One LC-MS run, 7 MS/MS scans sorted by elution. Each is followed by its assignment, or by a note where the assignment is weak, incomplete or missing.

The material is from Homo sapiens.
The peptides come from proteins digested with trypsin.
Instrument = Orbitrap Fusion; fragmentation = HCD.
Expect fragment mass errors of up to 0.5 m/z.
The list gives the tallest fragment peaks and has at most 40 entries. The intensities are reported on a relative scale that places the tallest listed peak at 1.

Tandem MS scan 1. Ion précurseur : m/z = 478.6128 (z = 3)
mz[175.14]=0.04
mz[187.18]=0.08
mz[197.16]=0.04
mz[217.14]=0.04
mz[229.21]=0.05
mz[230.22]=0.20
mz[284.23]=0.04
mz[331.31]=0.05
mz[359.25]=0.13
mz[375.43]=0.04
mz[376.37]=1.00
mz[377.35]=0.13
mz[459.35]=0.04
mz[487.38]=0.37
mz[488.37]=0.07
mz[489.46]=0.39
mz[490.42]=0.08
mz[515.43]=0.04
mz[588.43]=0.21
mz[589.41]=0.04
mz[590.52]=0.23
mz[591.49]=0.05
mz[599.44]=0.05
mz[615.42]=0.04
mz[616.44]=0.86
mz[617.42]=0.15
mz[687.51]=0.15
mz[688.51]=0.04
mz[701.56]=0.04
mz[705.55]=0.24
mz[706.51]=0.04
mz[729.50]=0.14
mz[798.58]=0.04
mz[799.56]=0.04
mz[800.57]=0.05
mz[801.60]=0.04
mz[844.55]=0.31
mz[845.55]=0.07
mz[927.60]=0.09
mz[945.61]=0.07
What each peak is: y1 (376.37) | b3 (616.44) | y2 (489.46) | b2 (487.38) | b5 (844.55) | y4 (705.55) | y3 (590.52) | a3 (588.43) | y4-H2O (687.51) | b3+i (617.42) | b4 (729.50) | b1 (359.25) | y1+i (377.35) | b6-H2O (927.60) | y2+i (490.42) | b5+i (845.55) | b2+i (488.37) | b6 (945.61) | a1 (331.31) | y3+i (591.49) | y5-H2O (800.57) | b3-NH3 (599.44) | y4+i (706.51) | a2 (459.35)
Candidates, best first:
  [TMT6plex]-EQELDTLK[TMT6plex] (prob. 99%)

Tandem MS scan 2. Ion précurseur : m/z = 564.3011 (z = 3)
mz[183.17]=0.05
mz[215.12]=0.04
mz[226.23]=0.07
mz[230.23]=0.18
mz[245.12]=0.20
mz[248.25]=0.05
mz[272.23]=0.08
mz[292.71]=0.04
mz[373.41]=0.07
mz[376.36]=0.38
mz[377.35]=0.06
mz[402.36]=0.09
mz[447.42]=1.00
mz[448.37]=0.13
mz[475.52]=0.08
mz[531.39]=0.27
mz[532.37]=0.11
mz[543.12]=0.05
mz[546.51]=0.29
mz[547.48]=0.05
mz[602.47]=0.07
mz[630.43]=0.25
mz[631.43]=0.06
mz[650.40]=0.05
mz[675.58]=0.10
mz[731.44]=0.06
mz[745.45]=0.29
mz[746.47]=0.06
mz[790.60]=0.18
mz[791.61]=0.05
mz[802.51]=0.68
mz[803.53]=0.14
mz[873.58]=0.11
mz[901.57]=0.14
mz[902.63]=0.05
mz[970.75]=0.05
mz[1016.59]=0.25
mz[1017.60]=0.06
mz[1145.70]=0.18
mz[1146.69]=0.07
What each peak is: y2 (447.42) | b6 (802.51) | y1 (376.36) | y3 (546.51) | b5 (745.45) | b3 or y8^2 (531.39) | b8 (1016.59) | b4 (630.43) | b9 (1145.70) | y5 (790.60) | b7 (901.57) | b6+i (803.53) | y2+i (448.37) | a7 (873.58) | y4 (675.58) | b2 (402.36) | a4 (602.47) | b9+i (1146.69) | b8+i (1017.60) | b4+i (631.43) | y1+i (377.35) | b5+i (746.47) | y5+i (791.61) | y3+i (547.48) | b7+i (902.63)
Candidates, best first:
  [TMT6plex]-GDEVDGVDEVAK[TMT6plex] (prob. 99%)

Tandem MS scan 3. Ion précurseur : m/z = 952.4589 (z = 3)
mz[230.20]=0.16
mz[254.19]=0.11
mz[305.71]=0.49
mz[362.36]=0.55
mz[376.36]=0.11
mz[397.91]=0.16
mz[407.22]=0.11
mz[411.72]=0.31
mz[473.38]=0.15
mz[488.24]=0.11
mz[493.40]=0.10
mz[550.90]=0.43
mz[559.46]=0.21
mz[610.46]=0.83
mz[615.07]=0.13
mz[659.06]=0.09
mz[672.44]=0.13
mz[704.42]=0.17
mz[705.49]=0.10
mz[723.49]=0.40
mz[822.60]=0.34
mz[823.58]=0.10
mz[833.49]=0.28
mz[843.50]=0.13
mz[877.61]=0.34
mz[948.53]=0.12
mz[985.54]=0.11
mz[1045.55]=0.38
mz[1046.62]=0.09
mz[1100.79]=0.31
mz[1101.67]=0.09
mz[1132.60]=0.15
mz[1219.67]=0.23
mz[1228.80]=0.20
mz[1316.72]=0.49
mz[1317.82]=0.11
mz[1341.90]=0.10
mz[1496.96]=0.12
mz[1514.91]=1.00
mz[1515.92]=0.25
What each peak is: y14 (1514.91) | b4 (610.46) | b5^2 (362.36) | b4^2 (305.71) | y12 (1316.72) | b8^2 (550.90) | b5 (723.49) | y9 (1045.55) | b6 (822.60) | b8 (1100.79) | b6^2 (411.72) | y7 (833.49) | y14+i (1515.92) | y11 (1219.67) | b9 (1228.80) | y6 (704.42) | b3 (473.38) | y10 (1132.60) | b9^2 (615.07) | y8 (948.53) | y12+i (1317.82) | y4 (488.24) | b7 (985.54) | b10 (1341.90) | b6+i (823.58) | b7^2 (493.40) | b8+i (1101.67) | y12^2 (659.06) | y9+i (1046.62)
Candidates, best first:
  [TMT6plex]-EGGHIVYDQLPTPSSPDESENQAR (prob. 99%)

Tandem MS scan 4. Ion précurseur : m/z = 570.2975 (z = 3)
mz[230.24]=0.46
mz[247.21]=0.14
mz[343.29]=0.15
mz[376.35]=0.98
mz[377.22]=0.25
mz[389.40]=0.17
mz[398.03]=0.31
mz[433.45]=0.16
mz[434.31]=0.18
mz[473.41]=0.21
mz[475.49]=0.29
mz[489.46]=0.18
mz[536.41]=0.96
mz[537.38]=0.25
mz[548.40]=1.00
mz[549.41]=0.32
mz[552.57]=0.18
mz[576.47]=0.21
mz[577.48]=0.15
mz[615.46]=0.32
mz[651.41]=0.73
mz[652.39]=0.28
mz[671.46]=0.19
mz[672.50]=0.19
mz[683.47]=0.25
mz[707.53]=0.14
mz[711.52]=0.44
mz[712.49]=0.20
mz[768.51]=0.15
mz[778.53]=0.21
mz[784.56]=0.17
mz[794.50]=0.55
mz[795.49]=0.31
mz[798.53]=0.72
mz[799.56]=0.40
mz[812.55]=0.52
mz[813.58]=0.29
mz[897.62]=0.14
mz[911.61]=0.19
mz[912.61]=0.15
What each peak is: b3 (548.40) | y1 (376.35) | y2 (536.41) | y3 (651.41) | y4 (798.53) | b5-H2O (794.50) | b5 (812.55) | b4 (711.52) | y4+i (799.56) | b3+i (549.41) | b5-H2O^2 (398.03) | b5-H2O+i (795.49) | b5+i (813.58) | y3+i (652.39) | a4 (683.47) | y1+i (377.22) | y2+i (537.38) | b4+i (712.49) | b6 (911.61) | b2 (434.31) | y5 (897.62)
Candidates, best first:
  [TMT6plex]-GFNYTVFDC[Carbamidomethyl]K[TMT6plex] (prob. 99%)

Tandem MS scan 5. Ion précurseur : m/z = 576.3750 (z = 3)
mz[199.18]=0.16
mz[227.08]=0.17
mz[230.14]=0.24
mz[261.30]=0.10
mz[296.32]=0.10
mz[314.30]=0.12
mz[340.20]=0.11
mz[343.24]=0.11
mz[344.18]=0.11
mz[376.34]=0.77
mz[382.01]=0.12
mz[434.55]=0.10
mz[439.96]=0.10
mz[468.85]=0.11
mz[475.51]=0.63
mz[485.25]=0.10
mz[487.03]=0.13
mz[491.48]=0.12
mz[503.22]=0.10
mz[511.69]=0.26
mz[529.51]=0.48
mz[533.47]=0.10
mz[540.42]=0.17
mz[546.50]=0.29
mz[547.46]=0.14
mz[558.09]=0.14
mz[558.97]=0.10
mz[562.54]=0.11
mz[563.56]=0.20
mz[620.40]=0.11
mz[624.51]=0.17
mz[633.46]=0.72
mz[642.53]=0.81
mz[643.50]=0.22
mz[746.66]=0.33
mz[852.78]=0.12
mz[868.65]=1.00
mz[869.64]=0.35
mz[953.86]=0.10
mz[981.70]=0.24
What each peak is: b6 (868.65) | b4 (642.53) | y1 (376.34) | y4 (633.46) | y2 (475.51) | b3 (529.51) | b6+i (869.64) | y5 (746.66) | y3 (546.50) | b7 (981.70) | b4-H2O (624.51) | y3+i (547.46) | b7^2 (491.48) | b1 (343.24)
Candidates, best first:
  [TMT6plex]-LVSIPELLSAVK[TMT6plex] (prob. 99%)

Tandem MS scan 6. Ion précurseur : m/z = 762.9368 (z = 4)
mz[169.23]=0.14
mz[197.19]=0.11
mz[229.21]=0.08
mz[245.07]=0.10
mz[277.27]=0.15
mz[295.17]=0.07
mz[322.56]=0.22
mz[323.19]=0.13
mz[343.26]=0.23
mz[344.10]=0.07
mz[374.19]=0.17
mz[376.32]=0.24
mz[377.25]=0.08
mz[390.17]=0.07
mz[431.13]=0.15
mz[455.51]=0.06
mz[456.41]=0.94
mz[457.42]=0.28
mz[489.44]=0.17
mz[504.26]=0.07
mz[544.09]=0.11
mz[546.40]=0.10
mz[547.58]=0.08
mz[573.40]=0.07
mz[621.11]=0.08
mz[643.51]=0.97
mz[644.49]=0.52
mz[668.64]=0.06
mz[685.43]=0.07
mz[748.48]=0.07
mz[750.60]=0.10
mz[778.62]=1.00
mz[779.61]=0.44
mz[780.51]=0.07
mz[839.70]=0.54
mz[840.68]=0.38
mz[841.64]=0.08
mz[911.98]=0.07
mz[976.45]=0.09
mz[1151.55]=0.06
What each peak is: b5 (778.62) | y4 (643.51) | b2 (456.41) | y6 (839.70) | y4+i (644.49) | b5+i (779.61) | y6+i (840.68) | b2+i (457.42) | y1 (376.32) | b1 (343.26) | y4^2 (322.56) | y2 (489.44) | b3^2 (277.27) | y3 (546.40) | a5 (750.60) | y1+i (377.25) | b8 (1151.55)
Candidates, best first:
  [TMT6plex]-IIPPQPM[Oxidation]EGLGFLDALNSAPVPGIK[TMT6plex] (prob. 90%)

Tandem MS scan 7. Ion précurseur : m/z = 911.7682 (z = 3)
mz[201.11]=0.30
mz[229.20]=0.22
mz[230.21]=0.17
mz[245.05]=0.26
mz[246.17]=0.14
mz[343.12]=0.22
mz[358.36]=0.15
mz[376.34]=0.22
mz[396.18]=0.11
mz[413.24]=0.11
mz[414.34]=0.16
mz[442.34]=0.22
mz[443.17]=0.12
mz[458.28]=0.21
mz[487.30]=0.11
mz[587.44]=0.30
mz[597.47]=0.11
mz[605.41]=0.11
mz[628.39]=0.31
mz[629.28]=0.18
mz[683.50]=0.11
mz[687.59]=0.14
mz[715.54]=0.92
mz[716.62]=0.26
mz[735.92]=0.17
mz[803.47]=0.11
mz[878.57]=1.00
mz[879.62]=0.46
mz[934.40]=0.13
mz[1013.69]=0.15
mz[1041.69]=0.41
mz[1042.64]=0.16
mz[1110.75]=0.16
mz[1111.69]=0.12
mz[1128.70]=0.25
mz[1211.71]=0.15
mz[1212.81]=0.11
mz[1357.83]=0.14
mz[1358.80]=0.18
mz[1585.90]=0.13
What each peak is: b5 (878.57) | b4 (715.54) | b5+i (879.62) | b6 (1041.69) | b3 (587.44) | b4+i (716.62) | b7 (1128.70) | b2 (458.28) | b10^2 (735.92) | b7-H2O (1110.75) | b6+i (1042.64) | b8-H2O (1211.71) | a6 (1013.69) | b4^2 (358.36) | b9 (1357.83) | a4 (687.59) | b11 (1585.90) | b7-H2O+i (1111.69) | b8-H2O+i (1212.81) | y4-H2O (413.24)
Candidates, best first:
  [TMT6plex]-DIEQYYSTQIDEM[Oxidation]PMNVADLI (prob. 55%)
  [TMT6plex]-DIEQYYSTQIDEMPM[Oxidation]NVADLI (prob. 35%)
Positional isomers that this scan does not fully resolve.